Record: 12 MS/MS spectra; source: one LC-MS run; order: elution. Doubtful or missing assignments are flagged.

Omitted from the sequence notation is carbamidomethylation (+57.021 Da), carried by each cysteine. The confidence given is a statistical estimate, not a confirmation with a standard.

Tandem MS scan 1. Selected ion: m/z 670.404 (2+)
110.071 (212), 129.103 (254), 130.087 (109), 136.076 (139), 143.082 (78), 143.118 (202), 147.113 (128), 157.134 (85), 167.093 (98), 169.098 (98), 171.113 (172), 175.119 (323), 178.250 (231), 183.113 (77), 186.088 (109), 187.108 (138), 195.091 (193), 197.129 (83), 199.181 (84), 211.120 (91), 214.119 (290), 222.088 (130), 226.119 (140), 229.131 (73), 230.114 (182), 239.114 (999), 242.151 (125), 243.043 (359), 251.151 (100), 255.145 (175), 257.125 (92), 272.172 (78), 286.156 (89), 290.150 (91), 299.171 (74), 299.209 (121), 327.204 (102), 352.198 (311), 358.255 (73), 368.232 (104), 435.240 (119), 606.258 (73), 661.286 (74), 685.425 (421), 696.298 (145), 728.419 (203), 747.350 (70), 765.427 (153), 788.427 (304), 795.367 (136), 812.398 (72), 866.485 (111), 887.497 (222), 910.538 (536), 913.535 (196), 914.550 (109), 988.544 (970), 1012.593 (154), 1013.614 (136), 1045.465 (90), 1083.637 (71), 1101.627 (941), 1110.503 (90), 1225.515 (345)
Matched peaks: y1 = 147.113, y6 = 728.419, y8 = 913.535, y9 = 1012.593, b2 = 143.082, b3 = 214.119, b4 = 327.204, y1-H2O = 129.103, y1-NH3 = 130.087, a4 = 299.209
Putative peptide: AAAIVGKPLEELK selected as M+1
Match probability: 40%
Not ruled out: AAALVGKPLEELK selected as M+1 [40%]; none of these [20%]

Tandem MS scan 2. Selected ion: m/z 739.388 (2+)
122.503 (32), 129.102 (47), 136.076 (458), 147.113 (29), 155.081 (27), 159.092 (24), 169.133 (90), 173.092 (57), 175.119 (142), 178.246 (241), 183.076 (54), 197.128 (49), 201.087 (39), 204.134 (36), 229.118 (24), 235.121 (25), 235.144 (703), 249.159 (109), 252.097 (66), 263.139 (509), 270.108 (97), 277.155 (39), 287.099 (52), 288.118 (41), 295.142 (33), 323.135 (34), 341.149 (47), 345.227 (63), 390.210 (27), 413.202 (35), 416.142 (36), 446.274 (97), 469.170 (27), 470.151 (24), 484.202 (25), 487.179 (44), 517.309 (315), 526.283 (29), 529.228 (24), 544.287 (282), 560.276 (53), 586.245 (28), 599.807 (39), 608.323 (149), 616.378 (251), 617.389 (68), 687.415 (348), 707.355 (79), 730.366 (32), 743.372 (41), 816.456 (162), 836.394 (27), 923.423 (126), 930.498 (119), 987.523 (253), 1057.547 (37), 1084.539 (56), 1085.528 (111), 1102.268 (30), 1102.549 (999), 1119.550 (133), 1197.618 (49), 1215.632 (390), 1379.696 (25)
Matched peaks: y1 = 175.119, y3 = 345.227, y4 = 446.274, y5 = 517.309, y6 = 616.378, y7 = 687.415, y8 = 816.456, y9 = 930.498, y10 = 987.523, y11 = 1102.549, y12 = 1215.632, y12^2 = 608.323, b2 = 263.139, y11-H2O = 1084.539, y11-NH3 = 1085.528, y12-H2O = 1197.618, y12-NH3^2 = 599.807, a2 = 235.144, internal-AT-H2O = 155.081, internal-AT = 173.092, internal-EA-H2O = 183.076, internal-EA = 201.087, internal-LN[Deamidated] = 229.118, internal-YL-CO = 249.159, internal-YL = 277.155, internal-N[Deamidated]GN = 287.099, internal-N[Deamidated]GNE = 416.142, Y immonium = 136.076
Putative peptide: VYLN[Deamidated]GNEAVATAVR
Match probability: 90%
Not ruled out: none
PTMs: deamidation on N4 | Cleavages seen: 11 of 13

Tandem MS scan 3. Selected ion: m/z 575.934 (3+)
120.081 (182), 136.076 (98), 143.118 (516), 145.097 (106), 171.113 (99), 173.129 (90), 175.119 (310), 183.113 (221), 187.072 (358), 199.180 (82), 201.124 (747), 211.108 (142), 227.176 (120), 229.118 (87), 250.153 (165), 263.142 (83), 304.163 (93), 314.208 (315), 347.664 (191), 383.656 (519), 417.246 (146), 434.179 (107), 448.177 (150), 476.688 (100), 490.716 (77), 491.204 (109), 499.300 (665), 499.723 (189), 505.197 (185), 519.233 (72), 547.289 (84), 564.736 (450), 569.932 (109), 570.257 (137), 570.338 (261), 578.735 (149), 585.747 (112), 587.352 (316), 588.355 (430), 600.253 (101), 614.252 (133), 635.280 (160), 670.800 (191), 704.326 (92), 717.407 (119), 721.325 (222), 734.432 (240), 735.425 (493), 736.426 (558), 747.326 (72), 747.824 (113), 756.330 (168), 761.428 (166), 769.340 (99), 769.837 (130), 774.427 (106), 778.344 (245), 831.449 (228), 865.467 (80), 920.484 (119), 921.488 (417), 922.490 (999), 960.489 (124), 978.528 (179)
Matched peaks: y1 = 175.119, y4 = 499.300, y4^2 = 250.153, y5 = 570.338, y6 = 717.407, y7 = 774.427, y8 = 831.449, y9 = 960.489, y11^2 = 585.747, y12^2 = 635.280, y13^2 = 670.800, y14^2 = 721.325, y15^2 = 778.344, y15^3 = 519.233, b2 = 171.113, y15-H2O^2 = 769.340, y15-NH3^2 = 769.837, a2 = 143.118, p-H2O^3 = 569.932, p-NH3^3 = 570.257, F immonium = 120.081
Putative peptide: GLNTAVGDEGGFAPNLR, carrying a calcium ion in place of two protons (+37.947 Da) at an undetermined site
Match probability: 90%
Not ruled out: none

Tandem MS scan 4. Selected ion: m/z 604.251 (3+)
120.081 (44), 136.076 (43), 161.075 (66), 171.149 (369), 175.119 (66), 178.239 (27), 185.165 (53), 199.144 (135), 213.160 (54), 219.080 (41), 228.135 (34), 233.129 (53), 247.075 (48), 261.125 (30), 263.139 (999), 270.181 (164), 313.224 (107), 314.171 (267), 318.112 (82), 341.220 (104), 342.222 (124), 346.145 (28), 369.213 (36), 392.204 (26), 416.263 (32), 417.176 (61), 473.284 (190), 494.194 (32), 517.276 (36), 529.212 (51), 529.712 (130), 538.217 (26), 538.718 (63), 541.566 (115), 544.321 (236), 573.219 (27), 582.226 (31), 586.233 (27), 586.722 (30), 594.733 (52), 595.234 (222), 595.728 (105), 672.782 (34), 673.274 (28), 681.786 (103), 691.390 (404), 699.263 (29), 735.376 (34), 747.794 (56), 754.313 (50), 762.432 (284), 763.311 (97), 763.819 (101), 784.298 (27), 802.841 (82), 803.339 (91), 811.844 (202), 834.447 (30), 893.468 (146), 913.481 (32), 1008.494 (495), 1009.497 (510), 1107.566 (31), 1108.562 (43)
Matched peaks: y13^2 = 681.786, y14^2 = 763.311, y15^2 = 811.844, y15^3 = 541.566, y13-H2O^2 = 672.782, y13-NH3^2 = 673.274, y14-H2O^2 = 754.313, y15-H2O^2 = 802.841, y15-NH3^2 = 803.339, a2 = 161.075, F immonium = 120.081, Y immonium = 136.076, y14^2 M+1 = 763.819
Putative peptide: GMPYAVNEGDGAFYGPK with a calcium ion in place of two protons (+37.947 Da); the site is not settled
Match probability: 30%
Not ruled out: none of these [70%]

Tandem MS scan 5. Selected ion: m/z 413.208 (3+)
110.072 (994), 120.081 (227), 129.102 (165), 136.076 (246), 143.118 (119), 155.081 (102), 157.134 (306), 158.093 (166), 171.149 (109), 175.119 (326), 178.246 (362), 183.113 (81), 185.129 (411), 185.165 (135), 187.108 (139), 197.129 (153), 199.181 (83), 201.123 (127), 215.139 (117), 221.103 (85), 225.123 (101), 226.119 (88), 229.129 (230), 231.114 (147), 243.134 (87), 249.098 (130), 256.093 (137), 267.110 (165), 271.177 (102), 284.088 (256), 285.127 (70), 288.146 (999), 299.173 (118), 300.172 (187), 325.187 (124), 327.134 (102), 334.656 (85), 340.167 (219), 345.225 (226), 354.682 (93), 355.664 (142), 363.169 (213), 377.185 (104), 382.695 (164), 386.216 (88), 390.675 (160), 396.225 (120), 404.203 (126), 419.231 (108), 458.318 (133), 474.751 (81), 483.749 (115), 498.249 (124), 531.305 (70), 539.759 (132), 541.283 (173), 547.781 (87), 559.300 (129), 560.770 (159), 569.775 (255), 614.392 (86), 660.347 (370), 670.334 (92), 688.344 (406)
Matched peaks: y1 = 175.119, y3 = 345.225, y7^2 = 419.231, y8^2 = 483.749, y10^2 = 569.775, y1-NH3 = 158.093, y2-NH3 = 271.177, y8-H2O^2 = 474.751, y10-H2O^2 = 560.770, a2 = 129.102
Putative peptide: VGDEVEIIGLR plus a calcium ion in place of two protons (+37.947 Da), site not determined
Match probability: 90%
Not ruled out: none

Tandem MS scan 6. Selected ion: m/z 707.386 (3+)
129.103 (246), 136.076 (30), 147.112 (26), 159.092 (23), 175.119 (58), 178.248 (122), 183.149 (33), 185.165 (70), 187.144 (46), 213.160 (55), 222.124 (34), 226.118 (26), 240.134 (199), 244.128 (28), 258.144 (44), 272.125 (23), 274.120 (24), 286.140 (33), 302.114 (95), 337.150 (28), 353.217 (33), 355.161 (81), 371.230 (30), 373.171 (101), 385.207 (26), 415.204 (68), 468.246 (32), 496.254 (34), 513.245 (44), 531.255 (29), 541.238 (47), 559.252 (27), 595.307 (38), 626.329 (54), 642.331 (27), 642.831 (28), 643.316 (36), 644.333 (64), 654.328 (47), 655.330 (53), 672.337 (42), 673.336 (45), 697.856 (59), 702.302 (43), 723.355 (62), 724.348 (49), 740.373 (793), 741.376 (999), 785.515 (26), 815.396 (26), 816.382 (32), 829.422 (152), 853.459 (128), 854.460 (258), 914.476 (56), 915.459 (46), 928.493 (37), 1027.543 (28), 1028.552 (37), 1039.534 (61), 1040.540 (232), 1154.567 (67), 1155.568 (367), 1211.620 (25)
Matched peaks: y1 = 147.112, y5 = 595.307, y7 = 829.422, y8 = 928.493, b2 = 213.160, y1-H2O = 129.103, a2 = 185.165, Y immonium = 136.076
Putative peptide: IVEPIQGEGGVIVPHDGYLK
Match probability: 70%
Not ruled out: none of these [30%]

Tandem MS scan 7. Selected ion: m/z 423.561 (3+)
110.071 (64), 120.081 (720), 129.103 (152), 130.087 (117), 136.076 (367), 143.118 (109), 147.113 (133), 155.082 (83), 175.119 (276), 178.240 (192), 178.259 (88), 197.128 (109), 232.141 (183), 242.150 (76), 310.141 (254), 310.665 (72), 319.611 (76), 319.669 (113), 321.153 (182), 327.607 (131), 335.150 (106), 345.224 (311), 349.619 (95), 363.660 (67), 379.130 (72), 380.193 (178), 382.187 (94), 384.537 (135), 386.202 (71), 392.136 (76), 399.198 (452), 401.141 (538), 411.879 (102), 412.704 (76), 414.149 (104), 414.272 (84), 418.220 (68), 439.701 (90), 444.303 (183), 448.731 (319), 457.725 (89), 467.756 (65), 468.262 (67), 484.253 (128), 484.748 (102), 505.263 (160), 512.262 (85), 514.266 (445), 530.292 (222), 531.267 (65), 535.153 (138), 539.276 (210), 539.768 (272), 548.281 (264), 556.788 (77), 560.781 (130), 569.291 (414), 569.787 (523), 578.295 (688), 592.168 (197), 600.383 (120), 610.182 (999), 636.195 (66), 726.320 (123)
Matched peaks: y1 = 175.119, y2 = 232.141, y3 = 345.224, y6 = 600.383, y8^2 = 457.725, y9^2 = 514.266, y10^2 = 578.295, b2 = 242.150, b6 = 726.320, y9-H2O^2 = 505.263, y10-H2O^2 = 569.291, y10-NH3^2 = 569.787, F immonium = 120.081
Putative peptide: IQIFEGVVIGR with a calcium ion in place of two protons (+37.947 Da); the site is not settled
Match probability: 90%
Not ruled out: none

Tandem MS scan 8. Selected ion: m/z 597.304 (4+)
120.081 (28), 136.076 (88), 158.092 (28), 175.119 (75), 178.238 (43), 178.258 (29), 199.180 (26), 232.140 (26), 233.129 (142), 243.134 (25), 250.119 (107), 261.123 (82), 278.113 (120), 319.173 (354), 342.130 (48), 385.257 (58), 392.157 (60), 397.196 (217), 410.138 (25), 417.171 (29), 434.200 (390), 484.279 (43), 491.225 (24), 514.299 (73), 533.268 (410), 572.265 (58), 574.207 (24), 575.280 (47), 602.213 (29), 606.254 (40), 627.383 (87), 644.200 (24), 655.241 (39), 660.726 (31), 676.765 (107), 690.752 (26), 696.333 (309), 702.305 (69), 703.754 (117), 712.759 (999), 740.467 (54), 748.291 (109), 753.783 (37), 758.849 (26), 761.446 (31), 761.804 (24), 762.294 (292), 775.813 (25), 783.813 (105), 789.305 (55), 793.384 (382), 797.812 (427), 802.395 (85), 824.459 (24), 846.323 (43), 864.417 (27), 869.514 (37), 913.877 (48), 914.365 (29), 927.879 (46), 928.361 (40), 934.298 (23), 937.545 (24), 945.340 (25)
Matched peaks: y1 = 175.119, y3 = 385.257, y4 = 514.299, y5 = 627.383, y6 = 740.467, y7 = 869.514, b8 = 802.395, b11^2 = 572.265, b13^2 = 702.305, b14^2 = 758.849, y1-NH3 = 158.092
Putative peptide: SHHNVGGLPEDMELELIEPLR selected as M+1
Match probability: 90%
Not ruled out: none
PTMs: none | Cleavages seen: 9 of 20

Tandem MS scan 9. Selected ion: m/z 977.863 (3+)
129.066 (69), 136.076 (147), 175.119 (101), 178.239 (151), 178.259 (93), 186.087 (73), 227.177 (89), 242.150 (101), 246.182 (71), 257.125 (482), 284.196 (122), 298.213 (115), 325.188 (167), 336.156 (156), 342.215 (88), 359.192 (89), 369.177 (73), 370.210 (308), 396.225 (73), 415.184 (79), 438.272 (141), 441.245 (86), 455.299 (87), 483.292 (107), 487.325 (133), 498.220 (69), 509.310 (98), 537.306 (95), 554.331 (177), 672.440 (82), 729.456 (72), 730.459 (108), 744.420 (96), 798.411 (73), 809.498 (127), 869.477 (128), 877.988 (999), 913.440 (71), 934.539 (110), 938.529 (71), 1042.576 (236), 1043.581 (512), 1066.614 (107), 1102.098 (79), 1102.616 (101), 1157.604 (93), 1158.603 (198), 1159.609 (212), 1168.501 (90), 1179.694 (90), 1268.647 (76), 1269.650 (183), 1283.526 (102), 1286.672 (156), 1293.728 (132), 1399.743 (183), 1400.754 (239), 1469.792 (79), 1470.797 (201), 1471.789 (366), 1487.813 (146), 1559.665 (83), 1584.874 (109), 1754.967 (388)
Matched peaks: y1 = 175.119, y6 = 672.440, y7 = 809.498, y8 = 938.529, y9 = 1066.614, y10 = 1179.694, y11 = 1293.728, y13 = 1487.813, y13^2 = 744.420, y16 = 1754.967, y16^2 = 877.988, y17^2 = 934.539, y20^2 = 1102.098, y13-H2O = 1469.792, y13-NH3 = 1470.797, y16-NH3^2 = 869.477, y19-H2O^2 = 1042.576, y26-NH3^2 = 1400.754, b4-H2O = 369.177, b11-H2O = 1158.603, b11-NH3 = 1159.609, internal-LQ = 242.150, internal-PGIG = 325.188, internal-TAY = 336.156, internal-N[Deamidated]GIE = 415.184, Y immonium = 136.076, y13-NH3 M+1 = 1471.789
Putative peptide: LTN[Deamidated]GIEVTAYIPGIGHNLQEHSVVLVR selected as M+1
Match probability: 85%
Not ruled out: none of these [15%]
PTMs: deamidation on N3 | Cleavages seen: 11 of 26

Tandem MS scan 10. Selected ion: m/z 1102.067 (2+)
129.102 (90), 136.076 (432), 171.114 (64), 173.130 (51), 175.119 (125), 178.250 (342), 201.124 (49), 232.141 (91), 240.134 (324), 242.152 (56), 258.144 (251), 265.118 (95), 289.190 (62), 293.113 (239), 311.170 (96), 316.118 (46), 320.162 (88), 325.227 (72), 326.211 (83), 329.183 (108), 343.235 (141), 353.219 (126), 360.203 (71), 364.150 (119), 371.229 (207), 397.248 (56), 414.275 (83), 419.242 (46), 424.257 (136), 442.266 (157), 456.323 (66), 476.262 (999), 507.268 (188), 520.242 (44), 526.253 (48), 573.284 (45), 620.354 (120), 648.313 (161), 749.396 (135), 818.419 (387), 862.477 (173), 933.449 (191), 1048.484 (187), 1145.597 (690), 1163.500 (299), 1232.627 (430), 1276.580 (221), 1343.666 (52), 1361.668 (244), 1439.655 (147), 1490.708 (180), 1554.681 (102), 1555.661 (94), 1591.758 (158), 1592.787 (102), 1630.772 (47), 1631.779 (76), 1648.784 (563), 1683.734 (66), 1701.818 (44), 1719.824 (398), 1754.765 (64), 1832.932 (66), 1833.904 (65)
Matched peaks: y1 = 175.119, y2 = 232.141, y3 = 360.203, y4 = 507.268, y5 = 620.354, y6 = 749.396, y7 = 862.477, y10 = 1145.597, y11 = 1232.627, y12 = 1361.668, y13 = 1490.708, y14 = 1591.758, y15 = 1648.784, y16 = 1719.824, b2 = 171.114, b3 = 258.144, b4 = 371.229, y12-H2O = 1343.666, y15-H2O = 1630.772, y15-NH3 = 1631.779, y16-H2O = 1701.818, b3-H2O = 240.134, b4-H2O = 353.219, a4 = 343.235, internal-SL-CO = 173.130, internal-SL = 201.124, internal-LAG = 242.152, internal-PGEIE = 526.253
Putative peptide: IGSLLAGTEESPGEIEIFQGR
Match probability: 99%
Not ruled out: none
PTMs: none | Cleavages seen: 17 of 20

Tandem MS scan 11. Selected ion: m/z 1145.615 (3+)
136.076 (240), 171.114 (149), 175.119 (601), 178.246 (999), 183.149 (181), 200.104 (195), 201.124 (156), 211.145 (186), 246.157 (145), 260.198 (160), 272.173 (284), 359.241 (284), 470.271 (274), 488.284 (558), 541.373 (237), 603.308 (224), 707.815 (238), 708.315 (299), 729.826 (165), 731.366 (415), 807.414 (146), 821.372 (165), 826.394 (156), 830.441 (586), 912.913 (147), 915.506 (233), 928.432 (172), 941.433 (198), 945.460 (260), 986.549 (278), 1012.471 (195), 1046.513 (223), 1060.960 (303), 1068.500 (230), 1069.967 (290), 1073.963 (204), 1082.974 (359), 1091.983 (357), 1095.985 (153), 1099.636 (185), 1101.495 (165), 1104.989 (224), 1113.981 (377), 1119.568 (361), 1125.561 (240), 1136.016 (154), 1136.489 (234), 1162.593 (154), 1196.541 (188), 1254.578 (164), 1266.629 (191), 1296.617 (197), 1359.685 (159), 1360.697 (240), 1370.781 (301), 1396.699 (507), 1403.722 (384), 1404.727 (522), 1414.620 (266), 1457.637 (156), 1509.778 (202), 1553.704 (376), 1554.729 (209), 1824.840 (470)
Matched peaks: y2 = 260.198, y5 = 541.373, y9 = 915.506, y10 = 986.549, y11 = 1099.636
Putative peptide: GPGQIEVATADGTIENLQAENIILATGSEPALIK selected as M+1
Match probability: 40%
Not ruled out: GPGQIEVATADGTIEN[Deamidated]LQAENIILATGSEPALIK [15%]; SAAFSGRGAQVRLSSARPGGLGSSSLYGLGASRPR selected as M+1 [10%]; none of these [35%]

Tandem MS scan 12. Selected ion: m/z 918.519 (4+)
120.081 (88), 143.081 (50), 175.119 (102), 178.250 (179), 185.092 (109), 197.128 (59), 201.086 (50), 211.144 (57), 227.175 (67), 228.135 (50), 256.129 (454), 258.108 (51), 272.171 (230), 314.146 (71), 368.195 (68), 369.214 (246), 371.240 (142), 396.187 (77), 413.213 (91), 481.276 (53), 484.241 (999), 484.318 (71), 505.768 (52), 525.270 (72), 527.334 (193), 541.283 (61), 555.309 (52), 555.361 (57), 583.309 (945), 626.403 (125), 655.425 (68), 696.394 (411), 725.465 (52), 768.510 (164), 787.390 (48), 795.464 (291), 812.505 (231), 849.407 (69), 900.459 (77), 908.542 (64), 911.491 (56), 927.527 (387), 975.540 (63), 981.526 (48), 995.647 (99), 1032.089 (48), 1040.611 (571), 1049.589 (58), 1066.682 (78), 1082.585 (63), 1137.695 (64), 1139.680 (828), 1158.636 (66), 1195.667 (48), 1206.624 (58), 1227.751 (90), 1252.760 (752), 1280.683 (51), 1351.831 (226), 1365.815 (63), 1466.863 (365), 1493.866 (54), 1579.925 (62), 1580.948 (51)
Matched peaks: y1 = 175.119, y5 = 527.334, y6 = 655.425, y7 = 768.510, y9 = 995.647, y10 = 1066.682, y11 = 1137.695, y12 = 1252.760, y13 = 1365.815, y15 = 1493.866, y21^2 = 975.540, y22^2 = 1032.089, b2 = 143.081, b4 = 314.146, b5 = 413.213, b5-NH3 = 396.187, F immonium = 120.081
Putative peptide: AAGNVILFIDELHTLIGAGAAEGAIDAANILKPALAR selected as M+1
Match probability: 90%
Not ruled out: none
PTMs: none | Cleavages seen: 15 of 36

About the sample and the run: Material from Moorella thermoacetica ATCC 39073 was analysed. Proteins were cut into peptides with trypsin. The mass spectrometer used was Orbitrap Fusion Lumos, with HCD as the fragmentation method.